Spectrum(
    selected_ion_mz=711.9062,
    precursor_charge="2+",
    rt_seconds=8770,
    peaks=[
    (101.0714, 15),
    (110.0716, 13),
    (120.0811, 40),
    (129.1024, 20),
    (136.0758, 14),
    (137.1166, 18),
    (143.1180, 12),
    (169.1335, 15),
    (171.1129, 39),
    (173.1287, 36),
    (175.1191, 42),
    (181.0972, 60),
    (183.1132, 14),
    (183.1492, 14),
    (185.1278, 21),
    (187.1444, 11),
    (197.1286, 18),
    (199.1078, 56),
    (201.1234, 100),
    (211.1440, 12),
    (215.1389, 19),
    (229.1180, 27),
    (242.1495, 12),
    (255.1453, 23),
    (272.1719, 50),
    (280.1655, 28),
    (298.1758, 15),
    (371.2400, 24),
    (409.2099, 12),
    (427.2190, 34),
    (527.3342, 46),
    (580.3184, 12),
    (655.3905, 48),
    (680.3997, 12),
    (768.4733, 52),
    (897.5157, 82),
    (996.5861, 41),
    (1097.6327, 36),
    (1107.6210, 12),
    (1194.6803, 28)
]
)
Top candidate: DLPTVELQGVVPR
Match confidence: 99%
Mods: none
Formula: C63H107N17O20
Theoretical neutral mass: 1421.7878 Da
Explained intensity: 76%
Taxon: Homo sapiens
Precursor neutral mass: 1421.798 Da
Order taken from the database: D1-L2, G9-V10
Labelled peaks: 201.1234 -> a2, 897.5157 -> y8, 181.0972 -> int. PT-H2O, 199.1078 -> int. PT, 768.4733 -> y7, 272.1719 -> y2, 655.3905 -> y6, 527.3342 -> y5, 175.1191 -> y1, 996.5861 -> y9, 171.1129 -> int. PT-CO, 1097.6327 -> y10, 427.2190 -> b4, 1194.6803 -> y11, 229.1180 -> b2, 371.2400 -> y3, 255.1453 -> y2-NH3, 197.1286 -> int. VP, 298.1758 -> a3, 169.1335 -> int. VP-CO, 101.0714 -> Q immonium, 183.1492 -> int. LP-CO, 409.2099 -> b4-H2O, 242.1495 -> int. LQ, 211.1440 -> int. LP

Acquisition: Sample species: Homo sapiens. The fragments were produced by HCD.